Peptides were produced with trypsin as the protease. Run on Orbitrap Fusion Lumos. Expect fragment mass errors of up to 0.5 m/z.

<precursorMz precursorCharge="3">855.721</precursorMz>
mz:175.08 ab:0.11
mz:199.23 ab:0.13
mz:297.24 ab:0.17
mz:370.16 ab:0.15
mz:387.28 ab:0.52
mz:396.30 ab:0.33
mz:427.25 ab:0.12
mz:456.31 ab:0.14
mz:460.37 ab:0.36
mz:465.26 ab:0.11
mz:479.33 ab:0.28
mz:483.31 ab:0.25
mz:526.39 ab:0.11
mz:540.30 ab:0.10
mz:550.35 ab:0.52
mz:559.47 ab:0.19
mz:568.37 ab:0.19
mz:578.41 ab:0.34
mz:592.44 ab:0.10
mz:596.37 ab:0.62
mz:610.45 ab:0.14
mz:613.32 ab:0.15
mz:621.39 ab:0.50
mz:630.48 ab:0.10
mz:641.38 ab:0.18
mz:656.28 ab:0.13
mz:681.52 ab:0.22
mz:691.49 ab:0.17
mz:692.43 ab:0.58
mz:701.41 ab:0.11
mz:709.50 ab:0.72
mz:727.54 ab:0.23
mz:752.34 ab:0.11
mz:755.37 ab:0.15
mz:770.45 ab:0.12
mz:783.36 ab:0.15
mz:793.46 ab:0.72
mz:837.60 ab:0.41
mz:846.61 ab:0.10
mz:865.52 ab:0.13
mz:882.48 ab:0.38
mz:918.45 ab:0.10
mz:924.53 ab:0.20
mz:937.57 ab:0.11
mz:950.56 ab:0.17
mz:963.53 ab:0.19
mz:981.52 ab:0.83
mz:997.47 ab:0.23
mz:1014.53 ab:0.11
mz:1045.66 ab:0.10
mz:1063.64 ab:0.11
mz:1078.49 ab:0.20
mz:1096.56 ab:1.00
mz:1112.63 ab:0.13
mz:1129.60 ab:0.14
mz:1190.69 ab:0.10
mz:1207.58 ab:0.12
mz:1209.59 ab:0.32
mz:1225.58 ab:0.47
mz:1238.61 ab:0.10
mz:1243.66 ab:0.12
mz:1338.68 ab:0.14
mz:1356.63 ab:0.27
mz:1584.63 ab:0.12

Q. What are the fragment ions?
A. 175.08: y1, 387.28: y3, 550.35: y4, 621.39: y5, 692.43: y6, 793.46: y7, 924.53: y8, 1209.59: y11, 456.31: b4, 783.36: b7, 882.48: b8, 1225.58: b11, 613.32: b11++, 1356.63: b12, 937.57: b17++, 370.16: y3-NH3, 596.37: y11-H2O++, 865.52: b8-NH3, 1207.58: b11-H2O, 1338.68: b12-H2O, 1129.60: b21-H2O++, 199.23: a2, 963.53: b9-H2O or y9-H2O, 981.52: y9 or b9, 1078.49: y10-H2O or b10-H2O, 1096.56: y10 or b10, 1584.63: y14 or b14

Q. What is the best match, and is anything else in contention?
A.
1. LINDPDDVVDEMLDGMTAAYPDR [almost certain]

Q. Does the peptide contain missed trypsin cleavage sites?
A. No.

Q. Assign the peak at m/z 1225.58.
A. m/z 1225.58 = b11; the first 11 residues (LINDPDDVVDE), charge 1+.